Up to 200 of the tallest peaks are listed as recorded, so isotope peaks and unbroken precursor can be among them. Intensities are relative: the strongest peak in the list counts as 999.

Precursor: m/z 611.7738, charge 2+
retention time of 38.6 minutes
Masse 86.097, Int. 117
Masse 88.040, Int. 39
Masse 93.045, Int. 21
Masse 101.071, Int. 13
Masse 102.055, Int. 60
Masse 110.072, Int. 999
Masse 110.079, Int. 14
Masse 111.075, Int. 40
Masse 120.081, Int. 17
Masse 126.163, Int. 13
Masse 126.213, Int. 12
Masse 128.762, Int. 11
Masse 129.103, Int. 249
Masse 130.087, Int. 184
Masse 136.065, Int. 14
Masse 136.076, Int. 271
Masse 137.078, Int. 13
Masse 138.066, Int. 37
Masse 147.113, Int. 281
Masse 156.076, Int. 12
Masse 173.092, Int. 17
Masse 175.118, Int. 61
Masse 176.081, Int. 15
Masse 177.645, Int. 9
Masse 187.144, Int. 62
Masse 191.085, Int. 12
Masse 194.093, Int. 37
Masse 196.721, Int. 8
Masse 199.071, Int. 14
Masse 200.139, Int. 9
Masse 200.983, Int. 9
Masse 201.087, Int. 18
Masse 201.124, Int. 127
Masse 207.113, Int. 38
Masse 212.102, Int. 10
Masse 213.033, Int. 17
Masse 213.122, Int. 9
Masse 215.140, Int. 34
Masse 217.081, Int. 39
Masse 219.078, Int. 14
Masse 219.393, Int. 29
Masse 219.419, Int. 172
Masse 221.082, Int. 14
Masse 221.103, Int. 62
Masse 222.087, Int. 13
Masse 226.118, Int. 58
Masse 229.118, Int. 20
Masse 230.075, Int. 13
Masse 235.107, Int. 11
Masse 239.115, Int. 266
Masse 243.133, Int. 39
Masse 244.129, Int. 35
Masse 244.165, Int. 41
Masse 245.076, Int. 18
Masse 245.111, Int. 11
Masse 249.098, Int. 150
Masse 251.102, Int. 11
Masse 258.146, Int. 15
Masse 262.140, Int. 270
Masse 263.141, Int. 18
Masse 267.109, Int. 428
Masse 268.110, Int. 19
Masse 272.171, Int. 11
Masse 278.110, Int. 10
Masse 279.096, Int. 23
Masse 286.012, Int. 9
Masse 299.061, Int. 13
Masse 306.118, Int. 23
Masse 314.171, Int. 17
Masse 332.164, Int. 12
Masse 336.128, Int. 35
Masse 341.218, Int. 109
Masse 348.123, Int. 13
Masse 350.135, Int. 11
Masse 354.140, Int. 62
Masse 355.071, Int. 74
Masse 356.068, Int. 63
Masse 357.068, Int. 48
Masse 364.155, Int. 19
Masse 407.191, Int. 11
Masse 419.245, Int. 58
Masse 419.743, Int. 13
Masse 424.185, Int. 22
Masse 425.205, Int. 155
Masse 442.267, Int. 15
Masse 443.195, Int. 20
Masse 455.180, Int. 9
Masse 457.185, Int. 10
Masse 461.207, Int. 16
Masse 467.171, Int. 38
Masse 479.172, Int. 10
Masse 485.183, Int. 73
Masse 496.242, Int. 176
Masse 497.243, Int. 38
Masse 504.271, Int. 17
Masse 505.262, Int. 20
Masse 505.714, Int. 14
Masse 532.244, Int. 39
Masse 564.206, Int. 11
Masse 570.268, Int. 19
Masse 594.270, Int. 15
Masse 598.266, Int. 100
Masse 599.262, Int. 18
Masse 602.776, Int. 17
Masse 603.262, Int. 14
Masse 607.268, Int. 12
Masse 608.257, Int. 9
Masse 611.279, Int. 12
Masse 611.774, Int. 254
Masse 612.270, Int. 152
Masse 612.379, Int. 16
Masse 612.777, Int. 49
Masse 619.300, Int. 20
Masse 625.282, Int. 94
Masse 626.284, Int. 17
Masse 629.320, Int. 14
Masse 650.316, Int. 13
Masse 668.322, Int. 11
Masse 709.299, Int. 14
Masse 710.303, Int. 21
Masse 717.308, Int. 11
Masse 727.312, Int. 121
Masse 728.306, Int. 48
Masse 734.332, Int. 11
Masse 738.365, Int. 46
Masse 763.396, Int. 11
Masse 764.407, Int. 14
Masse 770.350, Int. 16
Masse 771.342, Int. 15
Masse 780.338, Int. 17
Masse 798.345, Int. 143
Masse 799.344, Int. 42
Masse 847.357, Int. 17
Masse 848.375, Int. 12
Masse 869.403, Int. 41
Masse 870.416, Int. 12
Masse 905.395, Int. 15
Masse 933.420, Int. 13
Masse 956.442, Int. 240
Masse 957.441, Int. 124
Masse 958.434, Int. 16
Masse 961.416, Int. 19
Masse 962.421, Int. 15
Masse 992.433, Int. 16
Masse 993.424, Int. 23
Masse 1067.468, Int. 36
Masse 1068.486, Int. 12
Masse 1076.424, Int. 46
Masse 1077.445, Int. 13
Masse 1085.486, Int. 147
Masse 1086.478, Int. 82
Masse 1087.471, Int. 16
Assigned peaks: y1 +K at 147.11, y2 +D at 262.14, y3 +Y at 425.21, y4 +A at 496.24, y5 +E at 625.28, y6 +I at 738.37, y7 +M at 869.40, y8 +S at 956.44, y9 +E at 1085.49, b2 +HE at 267.11, b3 +S at 354.14, b4 +M at 485.18, b5 +I at 598.27, b6 +E at 727.31, b6^2+ at 364.16, b7 +A at 798.35, b8 +Y at 961.42, b9 +D at 1076.42, y1-H2O at 129.10, y1-NH3 at 130.09, y2-H2O at 244.13, y2-NH3 at 245.11, y3-H2O at 407.19, y5-H2O at 607.27, y5-NH3 at 608.26, y9-H2O at 1067.47, b2-H2O at 249.10, b3-H2O at 336.13, b4-H2O at 467.17, b6-H2O at 709.30, b7-H2O at 780.34, a2 at 239.12, a4 at 457.19, a5 at 570.27, a7 at 770.35, a8 at 933.42, p-H2O^2+ at 602.78, p-NH3^2+ at 603.26, p^2+ at 611.77, int(EA-CO) at 173.09, int(SM-CO) at 191.09, int(ES-H2O) at 199.07, int(EA) at 201.09, int(AY-CO) at 207.11, int(IE-CO) at 215.14, int(ES) at 217.08, int(SM) at 219.08, int(AY) at 235.11, int(IE) at 243.13, int(YD-CO) at 251.10, int(YD) at 279.10, int(IEA) at 314.17, int(SMI) at 332.16, int(ESM) at 348.12, int(AYD) at 350.14, int(ESMI) at 461.21, L/I immonium at 86.10, D immonium at 88.04, E immonium at 102.06, H immonium at 110.07, Y immonium at 136.08, H immonium M+1 at 111.08, Y immonium M+1 at 137.08, y2 M+1 at 263.14, b2 M+1 at 268.11, y4 M+1 at 497.24, y5 M+1 at 626.28, b7 M+1 at 799.34, y8 M+1 at 957.44, b8 M+1 at 962.42
Candidates: {"HESMIEAYDK": "very strong, 99%"}
Calculated monoisotopic mass: 1221.5336 Da
Precursor error: -0.4 ppm
Share of listed intensity explained: 73%
Cleavages seen: 9 of 9
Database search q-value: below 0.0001
Stretches of unproven order: none

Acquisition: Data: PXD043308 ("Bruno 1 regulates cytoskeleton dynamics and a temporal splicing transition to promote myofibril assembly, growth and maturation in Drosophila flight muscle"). organism=Drosophila melanogaster. Proteins were subjected to digestion with trypsin. The spectra come from Q Exactive HF, and fragmentation was by HCD.